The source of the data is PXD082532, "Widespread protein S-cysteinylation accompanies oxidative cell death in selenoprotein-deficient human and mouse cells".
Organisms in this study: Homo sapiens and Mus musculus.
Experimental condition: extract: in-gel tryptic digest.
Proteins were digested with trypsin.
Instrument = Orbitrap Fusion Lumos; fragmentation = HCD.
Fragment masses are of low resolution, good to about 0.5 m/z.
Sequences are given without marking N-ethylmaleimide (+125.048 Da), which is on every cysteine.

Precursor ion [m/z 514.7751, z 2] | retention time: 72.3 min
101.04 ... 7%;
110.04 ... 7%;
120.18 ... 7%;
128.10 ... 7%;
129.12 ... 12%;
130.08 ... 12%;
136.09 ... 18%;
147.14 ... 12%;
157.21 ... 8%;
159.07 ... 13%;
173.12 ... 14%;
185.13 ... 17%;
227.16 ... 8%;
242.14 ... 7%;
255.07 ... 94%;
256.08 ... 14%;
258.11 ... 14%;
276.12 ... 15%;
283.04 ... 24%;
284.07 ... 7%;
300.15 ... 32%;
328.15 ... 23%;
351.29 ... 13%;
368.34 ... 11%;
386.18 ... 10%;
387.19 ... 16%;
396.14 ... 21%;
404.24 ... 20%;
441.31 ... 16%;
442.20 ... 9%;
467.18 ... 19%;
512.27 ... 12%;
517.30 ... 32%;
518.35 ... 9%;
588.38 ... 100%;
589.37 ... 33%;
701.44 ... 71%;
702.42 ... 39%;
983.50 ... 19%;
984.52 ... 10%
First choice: CVIALQEK - 0.99
Modifications: only the fixed ones
Molecular formula: C45H77N11O14S
Mass error: -1.5 ppm
Matched intensity: 57%
Cleavages seen: 6 of 7
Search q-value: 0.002
Neutral mass: 1027.536 Da
Residues whose order the peaks leave open: C1-V2
Assignments: 147.14 (y1), 276.12 (y2), 404.24 (y3), 517.30 (y4), 588.38 (y5), 701.44 (y6), 351.29 (y6^2), 328.15 (b2), 441.31 (b3), 512.27 (b4), 129.12 (y1-H2O), 258.11 (y2-H2O), 386.18 (y3-H2O), 387.19 (y3-NH3), 300.15 (a2), 518.35 (y4 M+1), 589.37 (y5 M+1), 702.42 (y6 M+1)